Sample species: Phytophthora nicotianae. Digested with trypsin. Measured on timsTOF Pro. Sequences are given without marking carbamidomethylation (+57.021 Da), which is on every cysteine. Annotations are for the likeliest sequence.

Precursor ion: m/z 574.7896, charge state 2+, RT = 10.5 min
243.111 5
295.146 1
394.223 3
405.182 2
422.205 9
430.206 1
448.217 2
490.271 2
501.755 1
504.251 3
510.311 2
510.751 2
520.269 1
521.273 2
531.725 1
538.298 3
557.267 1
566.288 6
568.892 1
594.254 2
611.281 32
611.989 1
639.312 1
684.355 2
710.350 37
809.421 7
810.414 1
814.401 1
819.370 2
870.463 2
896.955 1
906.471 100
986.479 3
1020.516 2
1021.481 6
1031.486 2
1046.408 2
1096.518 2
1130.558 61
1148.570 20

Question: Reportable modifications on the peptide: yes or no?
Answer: No modification to report.

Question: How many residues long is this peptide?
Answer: 10 residues in total.

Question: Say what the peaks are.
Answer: 243.11 -> b2 | 422.21 -> b4-NH3 | 430.21 -> y4-H2O | 448.22 -> y4 | 501.76 -> y9-H2O++ | 521.27 -> b5-NH3 | 538.30 -> b5 | 594.25 -> y5-NH3 | 611.28 -> y5 | 710.35 -> y6 | 809.42 -> y7 | 906.47 -> y8 | 1020.52 -> y9 | 1148.57 -> precursor

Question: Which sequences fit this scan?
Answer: QNPVVYEGSR
Probability correct: 0.99

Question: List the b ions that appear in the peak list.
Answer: b2 and b5.

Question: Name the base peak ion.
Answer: m/z 906.471 is labelled y8, which refers to the last 8 residues (PVVYEGSR), charge 1+.